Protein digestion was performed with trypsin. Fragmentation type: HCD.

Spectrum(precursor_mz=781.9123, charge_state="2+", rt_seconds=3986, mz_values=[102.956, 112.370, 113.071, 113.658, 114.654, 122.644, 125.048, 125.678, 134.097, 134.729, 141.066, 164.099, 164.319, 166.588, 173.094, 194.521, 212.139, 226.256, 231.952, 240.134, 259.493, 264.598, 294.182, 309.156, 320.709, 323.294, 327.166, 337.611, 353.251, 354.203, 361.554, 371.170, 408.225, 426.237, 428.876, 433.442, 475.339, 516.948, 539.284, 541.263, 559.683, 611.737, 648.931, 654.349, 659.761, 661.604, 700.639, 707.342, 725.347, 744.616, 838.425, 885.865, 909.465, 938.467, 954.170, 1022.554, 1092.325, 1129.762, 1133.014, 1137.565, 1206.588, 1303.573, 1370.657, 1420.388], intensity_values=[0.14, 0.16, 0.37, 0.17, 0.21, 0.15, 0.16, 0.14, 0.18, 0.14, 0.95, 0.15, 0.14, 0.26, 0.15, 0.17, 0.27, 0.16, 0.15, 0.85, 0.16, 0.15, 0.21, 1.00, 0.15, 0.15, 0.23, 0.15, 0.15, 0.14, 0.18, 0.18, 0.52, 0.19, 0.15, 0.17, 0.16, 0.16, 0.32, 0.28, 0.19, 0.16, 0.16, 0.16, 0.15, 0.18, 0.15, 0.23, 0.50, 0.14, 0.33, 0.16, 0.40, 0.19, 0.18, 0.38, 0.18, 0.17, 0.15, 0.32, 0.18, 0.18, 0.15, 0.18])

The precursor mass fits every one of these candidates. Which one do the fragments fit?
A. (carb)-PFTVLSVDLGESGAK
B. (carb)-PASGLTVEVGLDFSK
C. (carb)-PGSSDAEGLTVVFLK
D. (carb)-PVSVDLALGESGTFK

D, (carb)-PVSVDLALGESGTFK. Matched fragment ions of the b and y series: 1 for A, 1 for B, 1 for C and 12 for D.

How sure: 99%
Ions assigned:
294.182 → y2
539.284 → y5
725.347 → y7
838.425 → y8
909.465 → y9
1022.554 → y10
141.066 → b1
240.134 → b2
327.166 → b3
426.237 → b4
541.263 → b5
654.349 → b6
707.342 → y7-H2O
309.156 → b3-H2O
408.225 → b4-H2O
113.071 → a1
212.139 → a2